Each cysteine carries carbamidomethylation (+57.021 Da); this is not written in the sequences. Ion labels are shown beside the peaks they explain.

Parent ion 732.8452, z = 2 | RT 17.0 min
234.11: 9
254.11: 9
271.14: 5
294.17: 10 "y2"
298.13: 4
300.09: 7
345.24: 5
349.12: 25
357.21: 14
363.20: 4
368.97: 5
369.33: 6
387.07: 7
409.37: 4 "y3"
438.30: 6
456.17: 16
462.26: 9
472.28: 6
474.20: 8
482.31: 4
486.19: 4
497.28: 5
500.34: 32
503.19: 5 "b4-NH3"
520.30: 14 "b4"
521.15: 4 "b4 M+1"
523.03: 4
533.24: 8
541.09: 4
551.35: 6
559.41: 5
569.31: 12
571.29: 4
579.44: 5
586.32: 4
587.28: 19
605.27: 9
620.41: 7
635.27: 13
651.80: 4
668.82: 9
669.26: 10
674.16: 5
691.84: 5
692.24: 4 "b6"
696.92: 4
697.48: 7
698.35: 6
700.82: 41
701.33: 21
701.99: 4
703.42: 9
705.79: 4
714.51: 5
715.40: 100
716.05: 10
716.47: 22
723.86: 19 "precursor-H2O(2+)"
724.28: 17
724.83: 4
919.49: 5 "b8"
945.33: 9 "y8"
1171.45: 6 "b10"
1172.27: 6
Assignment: RFTDATVQHDM(ox)K
Est. probability: 90%
Modifications: oxidation on M11
Elemental formula: C61H97N19O21S
Calculated monoisotopic mass: 1463.6827 Da
Cleavages seen: 5 of 11
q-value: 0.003
Protein match: Uncharacterized protein (AB1Y20_014575, A0AB34IES0)
Position in protein: 97-108
Residues whose order the peaks leave open: R1-D4, A5-T6, V7-Q8, M11-K12

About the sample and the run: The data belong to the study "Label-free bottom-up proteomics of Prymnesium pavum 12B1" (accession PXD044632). Taxonomy: Prymnesium parvum. Conditions of this sample: strain: 12B1; material: lyophilized cell pellet; extract: tryptic peptides (urea/SDS lysate). Enzyme: trypsin. The fragmentation method was CID, and the measurements were made on Orbitrap Fusion. MS2 resolution: low (0.5 m/z tolerance).